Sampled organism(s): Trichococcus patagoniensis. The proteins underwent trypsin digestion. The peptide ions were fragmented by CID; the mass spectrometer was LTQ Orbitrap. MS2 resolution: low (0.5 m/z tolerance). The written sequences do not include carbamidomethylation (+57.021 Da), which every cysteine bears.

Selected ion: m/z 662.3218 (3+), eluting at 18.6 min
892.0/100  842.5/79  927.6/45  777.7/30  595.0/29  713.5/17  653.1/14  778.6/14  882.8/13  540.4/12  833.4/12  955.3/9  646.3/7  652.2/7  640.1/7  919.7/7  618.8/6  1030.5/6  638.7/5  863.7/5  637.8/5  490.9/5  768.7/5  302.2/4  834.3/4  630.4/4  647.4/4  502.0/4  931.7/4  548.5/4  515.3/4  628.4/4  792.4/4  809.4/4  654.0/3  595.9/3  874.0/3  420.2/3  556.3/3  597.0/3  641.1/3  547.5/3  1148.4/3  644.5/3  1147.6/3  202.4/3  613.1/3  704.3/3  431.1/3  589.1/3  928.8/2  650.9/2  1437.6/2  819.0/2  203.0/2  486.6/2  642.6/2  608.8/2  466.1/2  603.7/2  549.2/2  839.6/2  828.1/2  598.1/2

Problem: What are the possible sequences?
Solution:
* MAVEETGRGVYEDKCIK 99%

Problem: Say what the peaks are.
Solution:
b2+	203.0
b3+	302.2
y3+	420.2
b4+	431.1
y4+	548.5
y15+++	595.0
y5-NH3+	646.3
b12-H2O++ or b12-NH3++	653.1
y12++	713.5
y13++	777.7
y6+	792.4
y14-H2O++	833.4
y14++	842.5
y15-H2O++	882.8
y15++	892.0
y16++	927.6
y7+	955.3
b10+	1030.5
b13+	1437.6

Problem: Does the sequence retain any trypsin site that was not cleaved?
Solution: missed=2; after R8 and K14.

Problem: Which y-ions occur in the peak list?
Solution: y3, y4, y6, y7, y12, y13, y14, y15 and y16.

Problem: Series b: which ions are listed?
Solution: b2, b3, b4, b10 and b13.

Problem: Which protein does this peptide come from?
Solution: Aldehyde-alcohol dehydrogenase (C8U37_1337, A0A2T5I843), residues 64 to 80.